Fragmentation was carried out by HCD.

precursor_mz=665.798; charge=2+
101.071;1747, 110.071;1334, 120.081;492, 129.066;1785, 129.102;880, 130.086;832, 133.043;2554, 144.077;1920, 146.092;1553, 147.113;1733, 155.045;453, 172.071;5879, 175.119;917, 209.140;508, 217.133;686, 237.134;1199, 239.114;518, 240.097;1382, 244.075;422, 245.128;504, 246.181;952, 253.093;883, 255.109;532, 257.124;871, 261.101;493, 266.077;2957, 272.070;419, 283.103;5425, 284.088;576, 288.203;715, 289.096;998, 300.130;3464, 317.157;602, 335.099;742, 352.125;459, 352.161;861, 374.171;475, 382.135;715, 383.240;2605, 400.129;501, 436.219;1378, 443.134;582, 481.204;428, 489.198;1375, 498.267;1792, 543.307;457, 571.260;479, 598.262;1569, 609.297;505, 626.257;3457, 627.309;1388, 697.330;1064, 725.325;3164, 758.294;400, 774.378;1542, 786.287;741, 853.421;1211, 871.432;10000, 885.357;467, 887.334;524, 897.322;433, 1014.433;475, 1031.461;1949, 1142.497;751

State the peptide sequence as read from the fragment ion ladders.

The 2+ precursor at m/z 665.798 corresponds to a neutral mass of 1329.581 Da.

y series, C-terminal residue first, counted from water plus a proton (19.018):
y1 147.113: +128.095 = K
y2 246.181: +99.068 = V
y3 383.240: +137.059 = H
y4 498.267: +115.027 = D
y5 627.309: +129.042 = E
y6 774.378: +147.069 = F
y7 871.432: +97.054 = P
y8 1031.461: +160.029 = C(+57.02)
Subtract the last y ion from the whole peptide (MH+): 299.13 = a stretch of undetermined residues

b ladder (N-terminus first), start = proton (1.007):
b 172.071: +171.064 = maybe G + N; order not shown
b 300.130: +128.059 = Q

From these steps alone: (171.064 Da)QC(+57.02)PFEDHVK.

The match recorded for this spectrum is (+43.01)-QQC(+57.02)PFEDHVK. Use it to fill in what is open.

- (+43.01)-Q: calculated 171.064, observed 171.064
Calculated mass 1329.577 Da; observed 1329.581 Da.

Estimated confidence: confident
Fragment matches: imm. Q (101.071), imm. H (110.071), imm. F (120.081), y_1-H2O (129.102), y_1-NH3 (130.086), imm. C(cam) (133.043), a_1 (144.077), y_1 (147.113), b_1 (172.071), HV-CO internal (209.140), PF-CO internal (217.133), HV internal (237.134), PF internal (245.128), y_2 (246.181), DH internal (253.093), QC(+57.02)-CO internal (261.101), b_2-NH3 (283.103), QC(+57.02) internal (289.096), b_2 (300.130), DHV internal (352.161), PFE internal (374.171), EDH internal (382.135), y_3 (383.240), y_7++ (436.219), b_3-NH3 (443.134), EDHV internal (481.204), PFED internal (489.198), y_4 (498.267), y_9-H2O++ (571.260), y_5-H2O (609.297), PFEDH internal (626.257), y_5 (627.309), PFEDHV internal (725.325), y_6 (774.378), y_7-H2O (853.421), y_7 (871.432), y_8-NH3 (1014.433), y_8 (1031.461), y_9-NH3 (1142.497)